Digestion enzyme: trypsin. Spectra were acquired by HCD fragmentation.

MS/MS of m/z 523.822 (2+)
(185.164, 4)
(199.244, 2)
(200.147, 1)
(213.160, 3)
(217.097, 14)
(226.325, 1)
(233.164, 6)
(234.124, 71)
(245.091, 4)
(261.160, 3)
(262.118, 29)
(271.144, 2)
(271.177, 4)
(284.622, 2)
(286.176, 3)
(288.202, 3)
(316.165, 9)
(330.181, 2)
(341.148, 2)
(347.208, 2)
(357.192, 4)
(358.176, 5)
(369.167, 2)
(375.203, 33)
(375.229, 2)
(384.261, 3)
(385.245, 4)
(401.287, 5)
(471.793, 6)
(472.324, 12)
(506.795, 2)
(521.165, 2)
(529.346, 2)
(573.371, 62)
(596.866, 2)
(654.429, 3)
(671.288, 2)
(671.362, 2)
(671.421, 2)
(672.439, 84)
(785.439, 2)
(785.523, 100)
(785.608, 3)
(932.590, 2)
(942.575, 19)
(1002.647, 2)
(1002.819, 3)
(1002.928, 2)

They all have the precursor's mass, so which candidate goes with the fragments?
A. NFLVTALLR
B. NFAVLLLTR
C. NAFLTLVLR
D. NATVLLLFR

Answer: A
Count of matched b and y ions: 9 for A, 3 for B, 2 for C and 1 for D.

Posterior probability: 99%
Explained peaks: y2 288.20 | y3 401.29 | y4 472.32 | y5 573.37 | y6 672.44 | y7 785.52 | y8 932.59 | b2 262.12 | b3 375.20 | y2-NH3 271.18 | y3-NH3 384.26 | y6-H2O 654.43 | b2-NH3 245.09 | b3-H2O 357.19 | b3-NH3 358.18 | a2 234.12 | a3 347.21 | LV-CO internal 185.16 | LV internal 213.16 | FL-CO internal 233.16 | FL internal 261.16 | TAL internal 286.18 | LVTA internal 385.25